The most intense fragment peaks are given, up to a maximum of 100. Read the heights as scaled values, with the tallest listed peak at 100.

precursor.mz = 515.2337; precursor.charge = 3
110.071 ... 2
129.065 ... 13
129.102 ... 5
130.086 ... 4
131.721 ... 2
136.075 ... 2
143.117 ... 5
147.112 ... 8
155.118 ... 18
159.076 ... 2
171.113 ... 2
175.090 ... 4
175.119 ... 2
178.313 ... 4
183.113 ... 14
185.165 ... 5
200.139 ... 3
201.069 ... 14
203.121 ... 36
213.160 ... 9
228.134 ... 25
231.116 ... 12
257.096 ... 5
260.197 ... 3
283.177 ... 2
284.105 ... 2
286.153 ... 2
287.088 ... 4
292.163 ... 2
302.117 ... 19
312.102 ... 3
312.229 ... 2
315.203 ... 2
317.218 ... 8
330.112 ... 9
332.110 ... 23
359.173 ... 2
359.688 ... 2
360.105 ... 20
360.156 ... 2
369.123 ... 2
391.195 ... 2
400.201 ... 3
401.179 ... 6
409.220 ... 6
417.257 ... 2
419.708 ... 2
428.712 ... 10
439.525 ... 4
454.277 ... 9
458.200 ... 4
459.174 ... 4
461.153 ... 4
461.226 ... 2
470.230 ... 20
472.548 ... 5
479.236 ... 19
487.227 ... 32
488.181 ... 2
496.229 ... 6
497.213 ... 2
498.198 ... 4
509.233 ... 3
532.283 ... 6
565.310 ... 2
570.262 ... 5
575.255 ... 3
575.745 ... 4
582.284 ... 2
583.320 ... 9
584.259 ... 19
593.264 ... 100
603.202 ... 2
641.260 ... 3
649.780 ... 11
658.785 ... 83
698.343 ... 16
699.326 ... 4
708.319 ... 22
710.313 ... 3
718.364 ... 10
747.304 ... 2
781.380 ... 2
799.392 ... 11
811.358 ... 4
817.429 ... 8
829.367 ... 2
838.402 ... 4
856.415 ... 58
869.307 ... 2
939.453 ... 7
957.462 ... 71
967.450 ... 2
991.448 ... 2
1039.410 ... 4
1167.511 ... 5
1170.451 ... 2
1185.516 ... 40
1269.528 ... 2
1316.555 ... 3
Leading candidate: GAVMC(nem)TGTDEHGLK - secure, 99%
Share of listed intensity explained: 77%
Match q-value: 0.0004
Observed mass: 1542.679 Da
Order not shown by the fragments: none
Ions assigned:
110.07: imm H
129.07: b2
129.10: y1-H2O
130.09: y1-NH3
143.12: int. AV-CO
147.11: y1
159.08: int. TG
171.11: int. AV
200.14: a3
203.12: int. VM-CO
228.13: b3
231.12: int. VM
260.20: y2
292.16: y5^2+
302.12: int. C(nem)T-CO
312.10: int. C(nem)T-H2O
317.22: y3
330.11: int. C(nem)T
332.11: int. MC(nem)-CO
359.17: b4
360.11: int. MC(nem)
391.20: y7-H2O^2+
400.20: y7^2+
419.71: y8-H2O^2+
428.71: y8^2+
439.53: y11^3+
454.28: y4
459.17: int. VMC(nem)
461.15: int. MC(nem)T
470.23: y9-H2O^2+
472.55: y12^3+
479.24: y9^2+
488.18: int. C(nem)TGT
496.23: y13^3+
509.23: precursor-H2O^3+
565.31: y5-H2O
583.32: y5
584.26: y10-H2O^2+
593.26: y10^2+
649.78: y11-H2O^2+
658.79: y11^2+
698.34: y6
708.32: y12^2+
781.38: y7-H2O
799.39: y7
838.40: y8-H2O
856.42: y8
939.45: y9-H2O
957.46: y9
1167.51: y10-H2O
1185.52: y10
1316.56: y11

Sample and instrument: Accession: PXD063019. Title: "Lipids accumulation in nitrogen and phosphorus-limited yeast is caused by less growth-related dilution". Species listed for the study: Yarrowia lipolytica and Rhodotorula toruloides. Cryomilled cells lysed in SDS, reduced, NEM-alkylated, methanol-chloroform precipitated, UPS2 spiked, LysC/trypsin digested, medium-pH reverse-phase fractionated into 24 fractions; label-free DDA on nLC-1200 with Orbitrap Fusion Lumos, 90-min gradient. Experimental condition: strain: IFO0880; material: cells; method: label-free data-dependent acquisition, Orbitrap Fusion Lumos. Digestion enzyme: trypsin. Acquired with HCD fragmentation.